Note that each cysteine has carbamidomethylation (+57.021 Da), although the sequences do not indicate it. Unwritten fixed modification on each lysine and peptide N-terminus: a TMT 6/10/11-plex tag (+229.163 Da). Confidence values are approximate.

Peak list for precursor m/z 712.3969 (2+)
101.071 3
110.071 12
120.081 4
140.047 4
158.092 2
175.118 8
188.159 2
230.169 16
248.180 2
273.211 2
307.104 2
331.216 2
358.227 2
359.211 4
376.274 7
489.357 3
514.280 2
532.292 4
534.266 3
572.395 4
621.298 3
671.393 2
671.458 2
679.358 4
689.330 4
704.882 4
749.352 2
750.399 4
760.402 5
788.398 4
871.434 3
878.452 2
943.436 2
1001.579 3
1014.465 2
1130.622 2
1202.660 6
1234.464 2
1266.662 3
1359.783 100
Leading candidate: EGGSEVM(ox)IK, probability 90%
Modifications: oxidation on M7
Formula: C55[13C]8H108N12[15N]2O20S
Precursor mass error: -0.1 ppm
Intensity explained: 22%
Bond coverage: 5 of 8
Protein: Ig-like domain-containing protein (NEMVEDRAFT_v1g248822, A7T8D1)
Protein positions: 156-164
Measured neutral mass: 1422.779 Da
Fragment annotation:
mz,ion
230.17,cleaved tag
331.22,a1
359.21,b1
376.27,y1
489.36,y2
572.40,y3-CH4SO
689.33,b5
760.40,a6
788.40,b6
871.43,b7-CH4SO
1001.58,y8-CH4SO

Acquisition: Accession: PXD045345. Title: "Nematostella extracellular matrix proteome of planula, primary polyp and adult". Sample origin: Nematostella vectensis. Conditions of this sample: material: decellularized mesoglea (extracellular matrix). Proteins were proteolysed with trypsin. What were the spectra measured on? Q Exactive.